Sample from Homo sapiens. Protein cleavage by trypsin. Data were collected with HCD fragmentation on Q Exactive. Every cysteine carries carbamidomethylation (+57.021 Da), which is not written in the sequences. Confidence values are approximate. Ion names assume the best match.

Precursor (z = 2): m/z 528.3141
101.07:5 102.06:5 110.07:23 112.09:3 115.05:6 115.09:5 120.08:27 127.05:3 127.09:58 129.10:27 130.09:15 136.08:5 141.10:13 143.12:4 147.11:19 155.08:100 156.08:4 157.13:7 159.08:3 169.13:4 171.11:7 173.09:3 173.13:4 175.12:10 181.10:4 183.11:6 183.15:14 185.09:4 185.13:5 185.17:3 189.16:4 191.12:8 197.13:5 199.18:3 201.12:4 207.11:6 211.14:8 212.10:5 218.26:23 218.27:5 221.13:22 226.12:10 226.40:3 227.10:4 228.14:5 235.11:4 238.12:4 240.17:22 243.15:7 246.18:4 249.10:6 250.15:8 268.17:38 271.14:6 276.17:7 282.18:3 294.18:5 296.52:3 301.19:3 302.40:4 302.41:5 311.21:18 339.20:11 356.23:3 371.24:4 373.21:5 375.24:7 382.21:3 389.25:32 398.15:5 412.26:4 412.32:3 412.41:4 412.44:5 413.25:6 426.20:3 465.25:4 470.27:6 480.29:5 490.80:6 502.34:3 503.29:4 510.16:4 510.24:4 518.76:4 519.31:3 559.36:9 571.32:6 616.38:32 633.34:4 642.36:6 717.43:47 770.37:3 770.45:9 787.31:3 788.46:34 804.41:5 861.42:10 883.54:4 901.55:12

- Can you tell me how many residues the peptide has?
  The peptide has 10 residues.

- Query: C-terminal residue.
  K (lysine).

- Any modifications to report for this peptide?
  Yes, this peptide carries a diglycine remnant of ubiquitin on K9.

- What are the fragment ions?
  155.08 -> b2+, 127.09 -> a2+, 717.43 -> y6+, 268.17 -> b3+, 788.46 -> y7+, 616.38 -> y5+, 389.25 -> y2+, 129.10 -> y1-H2O+, 240.17 -> a3+, 147.11 -> y1+, 311.21 -> a4+, 130.09 -> y1-NH3+, 183.15 -> PL-CO internal, 901.55 -> y8+, 339.20 -> b4+, 770.45 -> y7-H2O+, 559.36 -> y4+, 211.14 -> PL internal, 250.15 -> b3-H2O+, 171.11 -> GI internal, 157.13 -> LA-CO internal, 413.25 -> GIK[GG] internal, 470.27 -> GGIK[GG] internal, 490.80 -> y9-H2O++, 115.05 -> GG internal, 185.13 -> LA internal, 228.14 -> GGI internal, 143.12 -> GI-CO internal, 883.54 -> y8-H2O+, 371.24 -> y2-H2O+, 356.23 -> IK[GG] internal, 173.09 -> AT internal, 502.34 -> y3+, 519.31 -> parent-H2O++, 159.08 -> TG internal, 282.18 -> PLA internal

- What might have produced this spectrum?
    GPLATGGIK[GG]K [almost certain, 99%]

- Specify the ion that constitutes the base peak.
  mz=155.08; ion=b2+; description=the first 2 residues (GP), charge 1+

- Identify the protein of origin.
  Translation machinery-associated protein 7B (TMA7B, A0A024R1R8), residues 51 to 60 (not unique: other genes encoding it, 1).